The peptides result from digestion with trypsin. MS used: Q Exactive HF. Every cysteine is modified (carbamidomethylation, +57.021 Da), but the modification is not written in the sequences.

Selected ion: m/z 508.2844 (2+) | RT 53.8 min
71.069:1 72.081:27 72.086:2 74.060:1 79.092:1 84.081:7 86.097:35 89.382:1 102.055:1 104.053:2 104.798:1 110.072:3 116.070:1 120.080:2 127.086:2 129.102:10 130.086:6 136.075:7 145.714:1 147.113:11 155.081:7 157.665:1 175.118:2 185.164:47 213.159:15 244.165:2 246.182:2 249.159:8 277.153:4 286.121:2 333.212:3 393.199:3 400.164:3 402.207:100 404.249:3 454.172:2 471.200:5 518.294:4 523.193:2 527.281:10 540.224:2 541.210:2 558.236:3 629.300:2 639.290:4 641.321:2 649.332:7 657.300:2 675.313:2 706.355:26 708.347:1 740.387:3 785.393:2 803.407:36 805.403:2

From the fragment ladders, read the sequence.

A neutral mass of 1014.554 Da follows from the precursor at m/z 508.2844 with charge 2+.

y ions in order from the C-terminus, measured from water plus a proton (19.018):
y1 147.113: +128.095 = K
y2 246.182: +99.069 = V
y3 333.212: +87.030 = S
y4 404.249: +71.037 = A
y5 518.294: +114.045 = N
y6 649.332: +131.038 = M
y7 706.355: +57.023 = G
y8 803.407: +97.052 = P
MH+ - last y ion: 212.15 = a mass that would fit L/I + V

Sequence with mass gaps: {212.15}PGMNASVK.

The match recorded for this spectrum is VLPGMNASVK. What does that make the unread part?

212.15 = VL (calculated 212.152)
Whole peptide: calculated 1014.553 Da, measured 1014.554.

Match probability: 0.99
Assignments: 72.081 imm V, 84.081 imm K-NH3, 86.097 imm L/I, 104.053 imm M, 127.086 int(PG-CO), 129.102 y1-H2O+, 130.086 y1-NH3+, 147.113 y1+, 155.081 int(PG), 185.164 a2+, 213.159 b2+, 246.182 y2+, 286.121 int(PGM), 333.212 y3+, 393.199 y8-H2O++, 400.164 int(PGMN), 402.207 y8++, 404.249 y4+, 471.200 int(PGMNA), 518.294 y5+, 558.236 int(PGMNAS), 649.332 y6+, 706.355 y7+, 785.393 y8-H2O+, 803.407 y8+